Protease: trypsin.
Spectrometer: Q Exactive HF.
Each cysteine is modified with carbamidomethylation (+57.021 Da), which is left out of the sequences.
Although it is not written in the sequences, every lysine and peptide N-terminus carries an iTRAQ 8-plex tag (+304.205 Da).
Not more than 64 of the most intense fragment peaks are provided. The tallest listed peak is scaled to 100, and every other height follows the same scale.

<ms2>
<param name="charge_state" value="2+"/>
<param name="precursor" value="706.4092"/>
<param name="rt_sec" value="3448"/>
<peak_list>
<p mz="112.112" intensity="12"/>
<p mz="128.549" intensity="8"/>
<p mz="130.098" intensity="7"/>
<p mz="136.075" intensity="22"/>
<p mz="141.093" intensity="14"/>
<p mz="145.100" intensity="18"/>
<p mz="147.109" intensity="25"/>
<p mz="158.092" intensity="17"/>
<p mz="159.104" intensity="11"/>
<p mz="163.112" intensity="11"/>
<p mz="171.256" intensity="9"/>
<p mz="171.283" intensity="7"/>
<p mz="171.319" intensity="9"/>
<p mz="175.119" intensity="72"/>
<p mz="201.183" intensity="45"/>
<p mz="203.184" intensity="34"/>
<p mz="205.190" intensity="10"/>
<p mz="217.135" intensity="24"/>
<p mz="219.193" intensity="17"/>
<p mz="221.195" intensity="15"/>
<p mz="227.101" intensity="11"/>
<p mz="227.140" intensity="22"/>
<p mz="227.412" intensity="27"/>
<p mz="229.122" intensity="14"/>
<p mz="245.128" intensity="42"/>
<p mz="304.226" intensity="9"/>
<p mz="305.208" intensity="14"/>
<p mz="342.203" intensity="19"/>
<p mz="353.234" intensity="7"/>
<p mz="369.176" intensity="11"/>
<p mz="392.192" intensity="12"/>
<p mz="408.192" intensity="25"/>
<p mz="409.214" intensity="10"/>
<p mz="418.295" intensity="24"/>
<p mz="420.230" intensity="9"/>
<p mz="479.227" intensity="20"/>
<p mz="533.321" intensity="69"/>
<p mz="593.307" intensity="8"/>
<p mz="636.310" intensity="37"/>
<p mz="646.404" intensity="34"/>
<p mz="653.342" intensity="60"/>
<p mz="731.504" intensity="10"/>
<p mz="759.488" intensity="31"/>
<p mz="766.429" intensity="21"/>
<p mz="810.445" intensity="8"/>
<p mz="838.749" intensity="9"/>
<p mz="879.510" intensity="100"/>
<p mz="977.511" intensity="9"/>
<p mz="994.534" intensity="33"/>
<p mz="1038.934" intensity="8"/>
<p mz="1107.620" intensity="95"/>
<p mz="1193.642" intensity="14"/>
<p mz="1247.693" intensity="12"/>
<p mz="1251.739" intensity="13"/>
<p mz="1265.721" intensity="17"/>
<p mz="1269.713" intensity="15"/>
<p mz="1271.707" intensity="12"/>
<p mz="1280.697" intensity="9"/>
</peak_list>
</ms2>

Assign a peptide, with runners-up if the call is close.
LDLLPFYAR
Certainty: confident
Other candidates: none close

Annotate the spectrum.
{"imm. Y": 136.075, "y1-NH3": 158.092, "y1": 175.119, "PF-CO internal": 217.135, "PF internal": 245.128, "DLL internal": 342.203, "y3-NH3": 392.192, "PFY internal": 408.192, "y3": 409.214, "b1": 418.295, "PFYA internal": 479.227, "b2": 533.321, "y5-NH3": 636.310, "b3": 646.404, "y5": 653.342, "b4": 759.488, "y6": 766.429, "y7": 879.510, "y8-NH3": 977.511, "y8": 994.534}

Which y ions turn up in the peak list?
y1, y3, y5, y6, y7 and y8.

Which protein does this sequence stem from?
MIF4G domain-containing protein (A0A8C2R6X7), residues 615 to 623 (other genes whose proteins hold it: 3).

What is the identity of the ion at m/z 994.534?
You are looking at y8 at m/z 994.534, which corresponds to the last 8 residues (DLLPFYAR), charge 1+.

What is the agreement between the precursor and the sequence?
Taking 706.4162 as the calculated m/z, the error equals -9.9 ppm.